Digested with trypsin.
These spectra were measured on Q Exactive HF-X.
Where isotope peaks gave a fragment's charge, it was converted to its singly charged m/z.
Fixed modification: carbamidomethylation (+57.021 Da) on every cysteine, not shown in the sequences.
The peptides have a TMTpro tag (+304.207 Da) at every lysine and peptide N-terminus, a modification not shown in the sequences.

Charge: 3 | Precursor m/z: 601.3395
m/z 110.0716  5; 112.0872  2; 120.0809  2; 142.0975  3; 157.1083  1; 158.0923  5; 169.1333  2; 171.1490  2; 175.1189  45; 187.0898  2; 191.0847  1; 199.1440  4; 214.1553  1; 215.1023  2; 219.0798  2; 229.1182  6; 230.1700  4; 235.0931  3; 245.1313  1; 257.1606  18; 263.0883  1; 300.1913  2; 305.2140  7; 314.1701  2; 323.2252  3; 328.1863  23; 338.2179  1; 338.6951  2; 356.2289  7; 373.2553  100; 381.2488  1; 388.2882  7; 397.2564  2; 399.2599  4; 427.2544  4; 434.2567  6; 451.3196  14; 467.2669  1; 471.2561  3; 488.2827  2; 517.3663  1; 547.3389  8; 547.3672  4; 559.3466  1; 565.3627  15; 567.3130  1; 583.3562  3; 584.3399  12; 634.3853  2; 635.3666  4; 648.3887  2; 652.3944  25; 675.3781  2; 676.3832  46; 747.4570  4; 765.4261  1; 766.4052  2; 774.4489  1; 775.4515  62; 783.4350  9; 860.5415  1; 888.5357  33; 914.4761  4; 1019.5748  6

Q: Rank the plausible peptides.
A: ELEVLMMSNK
P(correct): 99%

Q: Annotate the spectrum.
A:
int(MS-CO)	191.08
int(MS)	219.08
int(EV)	229.12
int(MM-CO)	235.09
int(LM)	245.13
int(MM)	263.09
cleaved tag	305.21
b1	434.26
y1	451.32
b2	547.34
y2	565.36
y3-H2O	634.39
y3-NH3	635.37
a3	648.39
y3	652.39
b3	676.38
a4	747.46
y4-H2O	765.43
y4-NH3	766.41
b4	775.45
y4	783.44
a5	860.54
b5	888.54
y5	914.48
b6	1019.57